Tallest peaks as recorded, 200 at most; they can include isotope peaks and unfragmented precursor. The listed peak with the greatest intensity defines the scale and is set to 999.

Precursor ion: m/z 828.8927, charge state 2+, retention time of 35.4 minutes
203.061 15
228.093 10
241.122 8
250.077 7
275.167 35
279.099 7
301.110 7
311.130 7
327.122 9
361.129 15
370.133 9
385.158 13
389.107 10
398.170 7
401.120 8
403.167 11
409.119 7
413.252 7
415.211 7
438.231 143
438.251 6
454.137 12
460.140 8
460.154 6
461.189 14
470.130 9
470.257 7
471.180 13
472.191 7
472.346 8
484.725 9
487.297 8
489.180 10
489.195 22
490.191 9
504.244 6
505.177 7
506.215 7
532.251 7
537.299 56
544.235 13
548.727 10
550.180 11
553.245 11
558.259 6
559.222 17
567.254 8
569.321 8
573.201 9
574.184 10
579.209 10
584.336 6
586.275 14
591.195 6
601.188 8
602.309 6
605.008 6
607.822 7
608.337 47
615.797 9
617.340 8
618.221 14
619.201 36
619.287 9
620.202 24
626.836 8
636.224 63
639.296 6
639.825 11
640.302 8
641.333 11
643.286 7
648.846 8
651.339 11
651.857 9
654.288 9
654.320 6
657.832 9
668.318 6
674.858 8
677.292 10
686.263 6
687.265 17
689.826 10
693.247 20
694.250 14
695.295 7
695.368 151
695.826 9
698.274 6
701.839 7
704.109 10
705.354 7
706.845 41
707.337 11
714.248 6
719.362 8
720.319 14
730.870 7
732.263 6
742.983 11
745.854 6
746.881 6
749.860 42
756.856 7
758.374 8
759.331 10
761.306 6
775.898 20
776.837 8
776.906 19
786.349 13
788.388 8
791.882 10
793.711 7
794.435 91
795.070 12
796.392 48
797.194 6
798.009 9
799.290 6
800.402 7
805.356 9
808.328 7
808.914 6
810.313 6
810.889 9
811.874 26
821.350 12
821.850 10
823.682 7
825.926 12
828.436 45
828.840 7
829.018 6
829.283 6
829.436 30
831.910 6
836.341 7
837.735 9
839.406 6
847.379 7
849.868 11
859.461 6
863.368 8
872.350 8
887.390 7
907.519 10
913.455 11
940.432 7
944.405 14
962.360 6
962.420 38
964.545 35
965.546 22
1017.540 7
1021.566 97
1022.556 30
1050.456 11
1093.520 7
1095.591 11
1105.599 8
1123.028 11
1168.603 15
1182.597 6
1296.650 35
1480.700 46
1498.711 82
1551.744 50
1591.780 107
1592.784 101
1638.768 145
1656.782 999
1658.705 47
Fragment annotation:
y3 +GAK: 275.167
y4 +Y: 438.231
y5 +V: 537.299
y6 +A: 608.337
y7 +S: 695.368
y8 +V: 794.435
y9 +I: 907.519
y10 +G: 964.545
y11 +G: 1021.566
y12 +M[Oxidation]: 1168.603
y13 +Q: 1296.650
y15 +SD: 1498.711
y15^2+: 749.860
b4: 361.129
b5 +Q: 489.195
b6 +M[Oxidation]: 636.224
b7 +G: 693.247
b10 +GIV: 962.420
y13-H2O^2+: 639.825
y15-H2O: 1480.700
b3-H2O: 228.093
b5-H2O: 471.180
b6-H2O: 618.221
b6-NH3: 619.201
b8-H2O: 732.263
b10-H2O: 944.405
prec: 1656.782
b6-NH3 isotope: 620.202
b7 isotope: 694.250
y10 isotope: 965.546
Proposed peptides:
1. GTSDQM[Oxidation]GGIVSAVYGAK (prob. 0.99)
Mods: oxidation on M6
Elemental formula: C69H113N19O26S
Calculated mass: 1655.7825 Da
Explained intensity: 55%
Bonds covered: 12 of 16
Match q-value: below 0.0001
Neutral mass: 1655.771 Da
Order not fixed by the main ion series: G1-T2, S3-D4, G15-K17

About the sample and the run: Enzymatic digestion was performed using trypsin.